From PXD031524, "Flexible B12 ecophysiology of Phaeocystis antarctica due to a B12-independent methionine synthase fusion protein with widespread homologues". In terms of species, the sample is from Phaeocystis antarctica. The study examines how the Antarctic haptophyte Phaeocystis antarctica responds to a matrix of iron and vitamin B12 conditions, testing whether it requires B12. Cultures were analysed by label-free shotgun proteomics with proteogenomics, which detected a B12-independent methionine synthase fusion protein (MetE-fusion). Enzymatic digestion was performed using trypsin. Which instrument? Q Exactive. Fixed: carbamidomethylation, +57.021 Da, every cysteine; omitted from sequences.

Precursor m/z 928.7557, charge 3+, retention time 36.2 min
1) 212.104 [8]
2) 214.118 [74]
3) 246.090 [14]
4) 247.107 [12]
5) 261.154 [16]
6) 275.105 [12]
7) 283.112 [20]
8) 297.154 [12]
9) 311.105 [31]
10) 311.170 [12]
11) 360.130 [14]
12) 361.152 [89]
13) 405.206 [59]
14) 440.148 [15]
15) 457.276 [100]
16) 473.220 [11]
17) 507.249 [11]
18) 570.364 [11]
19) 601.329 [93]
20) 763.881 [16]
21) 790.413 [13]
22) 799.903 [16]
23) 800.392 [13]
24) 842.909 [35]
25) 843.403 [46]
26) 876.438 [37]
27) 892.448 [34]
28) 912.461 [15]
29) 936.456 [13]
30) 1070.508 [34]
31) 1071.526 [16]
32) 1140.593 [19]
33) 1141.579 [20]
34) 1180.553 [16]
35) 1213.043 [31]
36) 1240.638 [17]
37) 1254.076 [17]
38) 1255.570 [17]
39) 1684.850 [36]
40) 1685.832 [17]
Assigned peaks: 214.118 -> b2, 261.154 -> y2, 283.112 -> internal M[Oxidation]Y-CO, 297.154 -> b3-CH4SO, 311.105 -> internal M[Oxidation]Y, 361.152 -> b3, 405.206 -> y4, 440.148 -> internal M[Oxidation]YE, 507.249 -> y10++, 601.329 -> y6, 763.881 -> y16++, 842.909 -> y18++, 843.403 -> y18++ M+1, 876.438 -> y9, 892.448 -> y19++, 1070.508 -> y11, 1240.638 -> y13, 1684.850 -> y18
Top hit: NVM[Oxidation]YEM[Oxidation]NSVSAGTQGLGHSSTPVGSNK (confidence 0.90)
Error: -1.4 ppm | Share of listed intensity explained: 62% | Cleavages seen: 12 of 26 | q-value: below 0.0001 | From protein: Uncharacterized protein (PANT1444_LOCUS2734, A0A7S0HEA5) | Location: 485-511 | Protein's organism: Phaeocystis antarctica | Observed mass: 2783.245 Da | Order not fixed by the main ion series: N1-V2, Y4-S8, S10-A11, G12-Q14, G15-L16, S19-T21, P22-V23, G24-S25, N26-K27